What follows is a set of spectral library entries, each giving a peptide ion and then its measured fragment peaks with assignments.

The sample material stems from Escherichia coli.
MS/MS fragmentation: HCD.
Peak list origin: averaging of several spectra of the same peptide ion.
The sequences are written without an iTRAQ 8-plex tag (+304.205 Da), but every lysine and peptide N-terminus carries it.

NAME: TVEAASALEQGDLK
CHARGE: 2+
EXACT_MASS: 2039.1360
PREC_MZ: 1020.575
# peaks
110.07=10;
139.09=22;
141.09=13;
141.10=17;
143.10=31;
143.11=14;
145.10=45;
145.11=21;
147.11=30;
149.12=25;
157.10=10;
161.11=10;
163.11=19;
165.12=10;
166.10=9;
188.11=11;
201.18=100;
203.18=22;
205.19=30;
219.19=79;
221.20=16;
223.20=22;
305.21=37 <cleaved tag>;
323.22=13;
362.23=25;
374.23=11;
388.25=49;
406.26=62 <b1>;
420.24=15;
451.32=73 <y1>;
459.32=10;
477.33=9 <a2>;
487.32=20 <b2-H2O>;
505.33=43 <b2>;
564.40=62 <y2>;
606.38=11 <a3>;
634.37=68 <b3>;
679.42=9 <y3>;
705.41=50 <b4>;
736.45=20 <y4>;
776.45=46 <b5>;
823.38=11;
830.46=8;
831.46=8;
845.47=16 <b6-H2O>;
863.48=29 <b6>;
864.50=18 <y5>;
916.51=26 <b7-H2O>;
921.44=8;
934.52=31 <b7>;
993.56=16 <y6>;
1011.57=10 <parent-H2O++>;
1047.60=27 <b8>;
1106.64=14 <y7>;
1176.65=26 <b9>;
1264.71=14 <y9>;
1304.71=11 <b10>;
1335.75=11 <y10>;
1406.79=14 <y11>;
1476.76=24 <b12>;
1535.84=11 <y12>;
1634.92=11 <y13>;
1635.90=9 <y13 M+1>;
1735.95=50
//
Posterior probability: 99%

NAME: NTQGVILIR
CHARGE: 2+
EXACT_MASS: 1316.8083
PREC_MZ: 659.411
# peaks
101.07=8 <imm. Q>;
139.09=7;
141.09=7;
141.10=9;
143.10=12;
145.10=12;
145.11=9;
147.11=12;
149.12=9;
156.11=6;
157.10=7 <GV internal>;
158.09=15 <y1-NH3>;
161.11=6;
163.11=9;
165.12=5;
166.10=6;
175.12=95 <y1>;
199.18=8 <IL-CO internal>;
201.18=48;
203.18=13;
205.19=15;
219.19=25;
221.20=6;
223.20=7;
227.18=9 <IL internal>;
270.18=6 <GVI internal>;
271.18=15 <y2-NH3>;
288.21=8 <y2>;
305.21=9 <cleaved tag>;
353.19=8;
362.23=14;
384.26=7 <y3-NH3>;
391.26=6 <a1>;
401.18=5;
401.29=12 <y3>;
402.73=5;
419.26=38 <b1>;
500.25=5;
514.37=10 <y4>;
520.30=7 <b2>;
648.36=8 <b3>;
650.41=7 <parent-H2O++>;
650.90=24 <parent-NH3++>;
670.47=19 <y6>;
705.39=20 <b4>;
776.46=7 <a5>;
798.53=14 <y7>;
804.46=27 <b5>;
899.57=28 <y8>;
917.54=17 <b6>;
996.59=12;
1013.62=100;
1015.61=56;
1030.63=11 <b7>;
1097.62=6;
1099.64=14;
1101.62=10;
1157.71=6;
1159.70=5;
1169.71=10;
1171.71=17;
1173.72=20;
1175.72=29;
1177.72=23
//
Posterior probability: 99%

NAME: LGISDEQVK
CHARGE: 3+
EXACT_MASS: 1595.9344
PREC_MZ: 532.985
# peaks
101.07=21 <imm. Q>;
102.06=29 <imm. E>;
110.07=45;
129.07=10;
129.10=9;
130.09=6;
136.08=9;
139.09=13;
141.09=9;
141.10=11;
143.10=18;
143.12=7;
145.10=20;
145.11=12;
147.11=17;
149.12=13;
153.11=20;
157.06=6;
157.10=7;
159.09=9;
161.11=8;
163.10=10;
163.11=11;
165.12=8;
166.10=19;
171.11=6;
175.07=6;
175.12=22;
183.11=10;
201.18=59;
203.07=16;
203.19=16;
205.19=19;
215.12=6;
217.08=8;
217.14=6;
219.19=46;
221.20=12;
223.20=16;
233.13=6;
240.10=11;
245.08=12;
245.13=12;
249.05=13;
305.21=26 <cleaved tag>;
323.22=17;
330.72=5;
332.11=9 <SDE internal>;
390.30=6 <a1>;
404.28=9;
418.30=46 <b1>;
434.25=12;
436.25=8;
440.28=10;
451.32=100 <y1>;
475.32=63 <b2>;
550.39=30 <y2>;
560.41=11 <a3>;
588.40=28 <b3>;
661.42=8 <y3-NH3>;
675.44=8 <b4>;
790.47=29 <b5>;
919.51=13 <b6>;
1047.57=7 <b7>
//
Posterior probability: 99%